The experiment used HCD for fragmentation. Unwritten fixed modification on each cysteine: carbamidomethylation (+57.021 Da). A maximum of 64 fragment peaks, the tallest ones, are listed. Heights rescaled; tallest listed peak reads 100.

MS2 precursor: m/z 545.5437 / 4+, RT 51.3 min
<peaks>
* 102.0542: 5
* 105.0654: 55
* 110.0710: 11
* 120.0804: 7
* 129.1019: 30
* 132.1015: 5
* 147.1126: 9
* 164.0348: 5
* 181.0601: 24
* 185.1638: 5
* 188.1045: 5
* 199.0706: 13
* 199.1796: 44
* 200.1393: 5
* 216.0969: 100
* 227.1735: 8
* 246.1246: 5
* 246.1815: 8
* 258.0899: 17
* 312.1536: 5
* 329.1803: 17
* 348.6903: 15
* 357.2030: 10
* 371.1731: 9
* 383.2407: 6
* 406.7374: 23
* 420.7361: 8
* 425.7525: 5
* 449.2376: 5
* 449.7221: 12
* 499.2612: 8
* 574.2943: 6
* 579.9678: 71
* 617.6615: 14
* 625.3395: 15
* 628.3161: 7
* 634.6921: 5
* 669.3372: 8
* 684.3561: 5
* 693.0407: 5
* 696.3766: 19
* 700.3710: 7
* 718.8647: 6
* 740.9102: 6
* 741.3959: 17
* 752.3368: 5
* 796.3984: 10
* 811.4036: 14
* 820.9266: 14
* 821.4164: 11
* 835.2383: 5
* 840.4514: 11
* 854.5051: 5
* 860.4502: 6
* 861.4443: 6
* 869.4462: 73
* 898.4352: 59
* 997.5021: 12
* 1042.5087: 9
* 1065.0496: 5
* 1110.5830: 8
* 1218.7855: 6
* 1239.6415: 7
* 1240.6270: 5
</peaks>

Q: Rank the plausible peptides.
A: SQILPCIKELVSDANQHVK, probability 99%

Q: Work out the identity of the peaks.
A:
- imm(E), 102.0542
- imm(H), 110.0710
- y1-H2O, 129.1019
- y1, 147.1126
- a2, 188.1045
- b2-NH3, 199.0706
- IL-CO internal, 199.1796
- b2, 216.0969
- IL internal, 227.1735
- y2, 246.1815
- PC internal, 258.0899
- b3-NH3, 312.1536
- b3, 329.1803
- y6²⁺, 348.6903
- LPC internal, 371.1731
- y3, 383.2407
- y8²⁺, 449.7221
- y9²⁺, 499.2612
- y15³⁺, 579.9678
- y16³⁺, 617.6615
- y5, 625.3395
- y12²⁺, 684.3561
- y6, 696.3766
- y13²⁺, 740.9102
- PCIKEL internal, 741.3959
- y7, 811.4036
- y14²⁺, 820.9266
- y15-H2O²⁺, 860.4502
- y15²⁺, 869.4462
- y8, 898.4352
- y9, 997.5021
- y10, 1110.5830
- y11, 1239.6415

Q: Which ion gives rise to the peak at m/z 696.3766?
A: The ion y6 gives the peak at m/z 696.3766; it corresponds to the last 6 residues (ANQHVK), charge 1+.

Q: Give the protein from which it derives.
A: Serine/threonine-protein phosphatase 2A 65 kDa regulatory subunit A alpha isoform (PPP2R1A, P30153), residues 324 to 342.

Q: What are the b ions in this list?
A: b2 and b3.